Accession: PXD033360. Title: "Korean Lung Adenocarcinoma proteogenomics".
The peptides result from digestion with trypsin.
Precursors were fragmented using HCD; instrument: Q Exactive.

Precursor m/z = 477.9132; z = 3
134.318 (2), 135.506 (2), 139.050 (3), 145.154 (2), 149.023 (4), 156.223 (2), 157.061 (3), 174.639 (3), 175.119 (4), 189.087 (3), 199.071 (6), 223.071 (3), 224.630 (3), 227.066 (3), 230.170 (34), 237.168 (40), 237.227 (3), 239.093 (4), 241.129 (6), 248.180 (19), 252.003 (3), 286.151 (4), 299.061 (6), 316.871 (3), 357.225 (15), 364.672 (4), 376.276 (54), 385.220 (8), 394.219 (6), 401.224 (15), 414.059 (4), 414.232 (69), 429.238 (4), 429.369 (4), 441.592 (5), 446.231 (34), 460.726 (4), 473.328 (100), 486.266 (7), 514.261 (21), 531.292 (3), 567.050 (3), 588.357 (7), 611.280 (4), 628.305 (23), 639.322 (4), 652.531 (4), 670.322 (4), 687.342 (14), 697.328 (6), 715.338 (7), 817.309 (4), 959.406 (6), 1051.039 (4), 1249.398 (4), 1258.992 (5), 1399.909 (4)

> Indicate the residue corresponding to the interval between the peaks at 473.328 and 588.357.
The step is 115.029; aspartate (D) has residue mass 115.027 and matches it.

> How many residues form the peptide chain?
Number of residues: 10.

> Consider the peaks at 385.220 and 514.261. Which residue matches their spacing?
The two peaks differ by 129.041; this matches glutamate (E), residue mass 129.043.

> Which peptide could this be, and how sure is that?
1. REVENSEDPK(tmt) | 0.99

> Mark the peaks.
230.17 [intact tag] | 237.17 [y2++] | 286.15 [b2] | 357.23 [a3] | 376.28 [y1] | 385.22 [b3] | 473.33 [y2] | 486.27 [a4] | 514.26 [b4] | 588.36 [y3] | 611.28 [b5-NH3] | 628.31 [b5] | 687.34 [a6] | 697.33 [b6-H2O] | 715.34 [b6] | 959.41 [b8]

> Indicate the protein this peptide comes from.
Vinculin (VCL, P18206), residues 769 to 778.

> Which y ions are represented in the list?
y1, y2 and y3.

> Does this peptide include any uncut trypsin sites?
Count: 1. Location: after R1.

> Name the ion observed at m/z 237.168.
m/z 237.168, ion y2++, the last 2 residues (PK), charge 2+.